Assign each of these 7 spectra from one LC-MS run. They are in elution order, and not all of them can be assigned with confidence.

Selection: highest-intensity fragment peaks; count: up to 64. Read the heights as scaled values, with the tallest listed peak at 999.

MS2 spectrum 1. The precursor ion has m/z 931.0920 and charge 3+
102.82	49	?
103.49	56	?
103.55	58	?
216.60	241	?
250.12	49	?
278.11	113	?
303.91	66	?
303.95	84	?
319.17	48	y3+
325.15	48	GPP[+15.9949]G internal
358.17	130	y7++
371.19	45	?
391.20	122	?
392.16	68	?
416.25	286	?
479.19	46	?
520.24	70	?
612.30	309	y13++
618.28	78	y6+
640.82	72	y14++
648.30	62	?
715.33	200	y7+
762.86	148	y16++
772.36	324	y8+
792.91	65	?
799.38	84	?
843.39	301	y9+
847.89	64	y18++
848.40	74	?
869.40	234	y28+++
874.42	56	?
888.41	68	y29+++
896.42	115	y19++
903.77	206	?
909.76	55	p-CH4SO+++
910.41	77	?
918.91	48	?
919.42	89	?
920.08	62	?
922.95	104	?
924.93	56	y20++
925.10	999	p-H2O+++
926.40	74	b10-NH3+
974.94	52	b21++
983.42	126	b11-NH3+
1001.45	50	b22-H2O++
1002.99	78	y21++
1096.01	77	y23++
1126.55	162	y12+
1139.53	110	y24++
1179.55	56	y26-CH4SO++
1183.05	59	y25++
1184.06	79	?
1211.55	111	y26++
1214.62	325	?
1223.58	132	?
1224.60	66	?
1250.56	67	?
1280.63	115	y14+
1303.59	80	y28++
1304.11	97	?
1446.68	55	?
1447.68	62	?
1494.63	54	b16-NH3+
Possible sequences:
1. QGPSGSSGERGPP[+15.9949]GPM[+15.9949]GPP[+15.9949]GLAGPP[+15.9949]GESGR	very weak, 35%
2. QGPSGSSGERGPP[+15.9949]GP[+15.9949]MGPP[+15.9949]GLAGPP[+15.9949]GESGR	very weak, 35%
Positional isomers that this scan does not fully resolve.
Neutral mass: 2790.254 Da

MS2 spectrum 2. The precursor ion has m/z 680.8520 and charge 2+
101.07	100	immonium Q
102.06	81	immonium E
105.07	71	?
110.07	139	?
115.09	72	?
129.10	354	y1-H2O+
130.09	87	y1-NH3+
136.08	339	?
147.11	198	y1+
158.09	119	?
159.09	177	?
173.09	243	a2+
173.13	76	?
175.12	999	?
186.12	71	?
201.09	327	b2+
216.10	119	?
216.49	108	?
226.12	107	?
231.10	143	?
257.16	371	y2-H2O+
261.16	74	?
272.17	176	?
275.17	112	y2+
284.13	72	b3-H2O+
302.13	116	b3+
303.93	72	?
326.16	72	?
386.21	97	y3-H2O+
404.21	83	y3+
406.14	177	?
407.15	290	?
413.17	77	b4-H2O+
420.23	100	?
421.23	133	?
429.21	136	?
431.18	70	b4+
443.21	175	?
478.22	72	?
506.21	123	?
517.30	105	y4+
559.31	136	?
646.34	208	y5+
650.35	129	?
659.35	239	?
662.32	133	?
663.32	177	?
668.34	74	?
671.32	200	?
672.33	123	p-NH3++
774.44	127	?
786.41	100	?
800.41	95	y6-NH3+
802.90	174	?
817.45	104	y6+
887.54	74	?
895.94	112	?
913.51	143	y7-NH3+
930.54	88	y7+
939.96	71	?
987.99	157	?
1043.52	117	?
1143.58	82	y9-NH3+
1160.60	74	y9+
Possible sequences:
1. AETELK[+43.0058]ELEQK	strong, 90%
Precursor mass error: +0.9 ppm; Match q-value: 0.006; Neutral mass: 1359.689 Da

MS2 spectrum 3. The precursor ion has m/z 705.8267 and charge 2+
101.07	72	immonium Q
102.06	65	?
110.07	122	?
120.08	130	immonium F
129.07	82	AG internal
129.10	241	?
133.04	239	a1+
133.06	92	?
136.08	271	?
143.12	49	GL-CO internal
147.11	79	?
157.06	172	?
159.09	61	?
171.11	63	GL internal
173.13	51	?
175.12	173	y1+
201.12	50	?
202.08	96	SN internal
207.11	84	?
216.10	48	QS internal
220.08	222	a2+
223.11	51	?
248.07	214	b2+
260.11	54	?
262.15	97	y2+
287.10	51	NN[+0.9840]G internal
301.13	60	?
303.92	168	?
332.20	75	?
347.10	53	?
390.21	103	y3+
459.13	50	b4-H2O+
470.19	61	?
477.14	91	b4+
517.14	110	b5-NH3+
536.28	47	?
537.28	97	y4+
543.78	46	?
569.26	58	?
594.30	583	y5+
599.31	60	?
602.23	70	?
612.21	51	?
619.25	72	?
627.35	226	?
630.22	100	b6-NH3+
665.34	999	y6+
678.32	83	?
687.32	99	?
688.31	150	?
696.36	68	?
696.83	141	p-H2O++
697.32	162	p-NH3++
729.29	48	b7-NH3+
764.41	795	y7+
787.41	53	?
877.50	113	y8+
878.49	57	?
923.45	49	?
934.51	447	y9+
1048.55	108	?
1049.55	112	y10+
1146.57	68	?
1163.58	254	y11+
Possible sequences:
1. C[+57.0215]SNN[+0.9840]GLVAGFQSR	strong, 85%
2. C[+57.0215]SN[+0.9840]NGLVAGFQSR	very weak, 15%
Positional isomers that this scan does not fully resolve.
Precursor mass error: +2.2 ppm; Neutral mass: 1409.639 Da

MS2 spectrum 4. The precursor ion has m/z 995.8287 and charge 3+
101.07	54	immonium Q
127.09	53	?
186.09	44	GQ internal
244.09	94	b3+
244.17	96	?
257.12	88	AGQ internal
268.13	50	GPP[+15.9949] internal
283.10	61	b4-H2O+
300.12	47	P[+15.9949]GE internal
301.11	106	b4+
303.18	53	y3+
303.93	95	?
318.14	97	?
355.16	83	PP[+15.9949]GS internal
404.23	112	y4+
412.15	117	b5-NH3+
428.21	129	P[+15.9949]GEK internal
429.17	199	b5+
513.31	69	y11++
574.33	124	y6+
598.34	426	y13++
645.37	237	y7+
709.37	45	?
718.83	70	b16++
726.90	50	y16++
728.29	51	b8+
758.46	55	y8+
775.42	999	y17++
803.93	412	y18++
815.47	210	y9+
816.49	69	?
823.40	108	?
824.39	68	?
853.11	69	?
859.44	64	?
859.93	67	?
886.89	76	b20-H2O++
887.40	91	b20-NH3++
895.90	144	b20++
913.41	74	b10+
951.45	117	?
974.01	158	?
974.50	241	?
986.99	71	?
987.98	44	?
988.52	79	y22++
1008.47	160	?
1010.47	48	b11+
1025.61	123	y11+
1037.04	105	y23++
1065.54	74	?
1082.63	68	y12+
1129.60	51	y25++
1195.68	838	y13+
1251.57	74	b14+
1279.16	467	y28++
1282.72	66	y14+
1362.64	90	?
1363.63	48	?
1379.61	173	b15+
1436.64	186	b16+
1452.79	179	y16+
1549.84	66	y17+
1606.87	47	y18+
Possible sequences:
1. GDAGQP[+15.9949]GEKGPP[+15.9949]GAQGPP[+15.9949]GSP[+15.9949]GPLGIAGLTGAR	moderate, 70%
Neutral mass: 2984.464 Da

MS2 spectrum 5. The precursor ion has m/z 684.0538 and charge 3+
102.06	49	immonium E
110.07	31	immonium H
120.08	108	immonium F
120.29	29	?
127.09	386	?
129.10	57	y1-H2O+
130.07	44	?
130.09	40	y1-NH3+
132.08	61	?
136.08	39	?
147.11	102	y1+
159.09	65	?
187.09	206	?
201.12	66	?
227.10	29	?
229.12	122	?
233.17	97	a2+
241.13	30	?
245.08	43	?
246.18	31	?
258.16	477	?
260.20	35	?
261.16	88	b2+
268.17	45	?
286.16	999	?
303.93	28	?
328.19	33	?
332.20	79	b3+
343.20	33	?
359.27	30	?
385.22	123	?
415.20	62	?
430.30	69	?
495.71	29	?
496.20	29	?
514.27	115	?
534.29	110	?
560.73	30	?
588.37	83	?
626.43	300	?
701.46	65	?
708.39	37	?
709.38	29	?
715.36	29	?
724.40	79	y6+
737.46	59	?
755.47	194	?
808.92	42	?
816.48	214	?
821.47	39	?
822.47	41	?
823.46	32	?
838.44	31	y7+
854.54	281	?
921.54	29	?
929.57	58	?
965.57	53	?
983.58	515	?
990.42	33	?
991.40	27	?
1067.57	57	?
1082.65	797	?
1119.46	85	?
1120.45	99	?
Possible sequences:
1. LFALLLNNAQLNPHLTEK as its M+1 isotope	very weak, 25%
2. LFALLLNN[+0.9840]AQLNPHLTEK	very weak, 5%
3. LFALLLN[+0.9840]NAQLNPHLTEK	very weak, 5%
Neutral mass: 2049.140 Da (M+1 peak)

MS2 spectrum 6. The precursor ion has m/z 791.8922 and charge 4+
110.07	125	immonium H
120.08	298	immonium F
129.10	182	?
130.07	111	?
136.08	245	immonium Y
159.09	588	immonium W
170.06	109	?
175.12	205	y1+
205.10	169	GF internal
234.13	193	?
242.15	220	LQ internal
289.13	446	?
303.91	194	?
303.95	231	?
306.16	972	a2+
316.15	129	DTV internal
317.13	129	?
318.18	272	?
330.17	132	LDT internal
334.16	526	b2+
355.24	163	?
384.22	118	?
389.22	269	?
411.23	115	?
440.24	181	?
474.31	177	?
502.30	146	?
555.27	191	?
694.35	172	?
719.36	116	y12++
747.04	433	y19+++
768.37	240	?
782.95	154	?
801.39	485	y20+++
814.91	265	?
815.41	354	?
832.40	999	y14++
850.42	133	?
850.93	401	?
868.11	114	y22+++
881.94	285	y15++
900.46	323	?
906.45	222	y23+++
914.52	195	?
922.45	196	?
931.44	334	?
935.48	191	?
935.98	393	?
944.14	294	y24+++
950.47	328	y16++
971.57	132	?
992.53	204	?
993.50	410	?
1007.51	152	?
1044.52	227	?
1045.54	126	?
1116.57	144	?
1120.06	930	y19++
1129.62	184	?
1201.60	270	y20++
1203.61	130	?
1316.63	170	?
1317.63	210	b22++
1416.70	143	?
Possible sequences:
1. WFLDTVYPELHVPEDRPGFFGMLQNR as its M+1 isotope	strong, 90%
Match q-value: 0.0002; Neutral mass: 3163.540 Da (M+1 peak)

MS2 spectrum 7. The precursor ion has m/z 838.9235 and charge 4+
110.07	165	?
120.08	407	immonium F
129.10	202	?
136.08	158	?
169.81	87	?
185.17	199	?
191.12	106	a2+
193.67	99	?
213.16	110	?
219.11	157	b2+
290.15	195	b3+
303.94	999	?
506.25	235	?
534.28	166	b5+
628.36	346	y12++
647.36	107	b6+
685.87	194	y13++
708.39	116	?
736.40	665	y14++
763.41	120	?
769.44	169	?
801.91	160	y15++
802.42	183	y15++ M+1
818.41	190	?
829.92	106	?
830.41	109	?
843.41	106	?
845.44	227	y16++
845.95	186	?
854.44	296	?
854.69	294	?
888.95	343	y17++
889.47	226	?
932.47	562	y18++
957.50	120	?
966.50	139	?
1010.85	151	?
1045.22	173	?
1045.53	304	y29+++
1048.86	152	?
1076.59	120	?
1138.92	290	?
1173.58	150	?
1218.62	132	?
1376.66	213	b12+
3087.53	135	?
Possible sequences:
1. AFAMIIDKLEEDISSSMTN[+0.9840]STAASRPPVTLR	strong, 90%
Precursor mass error: -1.2 ppm; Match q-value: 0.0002; Neutral mass: 3351.665 Da

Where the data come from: Material from Mus musculus was analysed. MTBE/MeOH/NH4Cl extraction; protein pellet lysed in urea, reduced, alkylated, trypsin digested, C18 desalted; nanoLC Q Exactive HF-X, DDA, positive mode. Conditions of this sample: genotype: wild type; health: healthy. The peptides result from digestion with trypsin. Tandem mass spectra were obtained on Q Exactive HF-X by means of HCD fragmentation.